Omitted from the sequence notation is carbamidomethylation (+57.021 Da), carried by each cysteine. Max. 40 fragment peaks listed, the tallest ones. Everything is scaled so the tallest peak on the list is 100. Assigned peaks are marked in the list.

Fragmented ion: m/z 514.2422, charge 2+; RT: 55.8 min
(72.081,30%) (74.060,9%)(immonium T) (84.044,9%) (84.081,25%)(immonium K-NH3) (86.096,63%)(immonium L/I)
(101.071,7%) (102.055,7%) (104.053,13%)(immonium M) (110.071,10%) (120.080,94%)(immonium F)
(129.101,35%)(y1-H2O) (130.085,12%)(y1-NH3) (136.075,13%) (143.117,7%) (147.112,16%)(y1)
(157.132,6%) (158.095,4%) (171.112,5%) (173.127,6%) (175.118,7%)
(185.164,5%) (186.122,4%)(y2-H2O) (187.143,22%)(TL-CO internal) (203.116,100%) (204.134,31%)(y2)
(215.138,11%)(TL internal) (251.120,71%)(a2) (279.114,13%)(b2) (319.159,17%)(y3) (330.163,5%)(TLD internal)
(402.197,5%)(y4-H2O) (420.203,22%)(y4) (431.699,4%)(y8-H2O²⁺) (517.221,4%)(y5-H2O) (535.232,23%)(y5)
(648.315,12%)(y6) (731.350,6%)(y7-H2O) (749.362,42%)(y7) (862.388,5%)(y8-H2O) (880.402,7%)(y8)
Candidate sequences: {"FMTLDTDGK": 0.99}
Modifications: none | Formula: C44H70N10O16S | Matched intensity: 73% | Precursor neutral mass: 1026.470 Da

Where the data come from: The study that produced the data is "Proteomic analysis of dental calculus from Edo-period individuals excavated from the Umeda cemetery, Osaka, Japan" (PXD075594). Palaeoproteomic analysis of dental calculus from premodern commoners buried in an urban cemetery, used to identify dietary proteins and assess the accessibility of food items. Calculus from each individual was extracted separately, and EDTA and pellet fractions were analysed by LC-MS/MS alongside bone collagen stable isotope analysis. Experimental condition: organism: Homo sapiens; material: dental calculus (archaeological). Proteins were cut into peptides with trypsin. Mass spectrometer: Q Exactive Plus. Fragmentation method: HCD.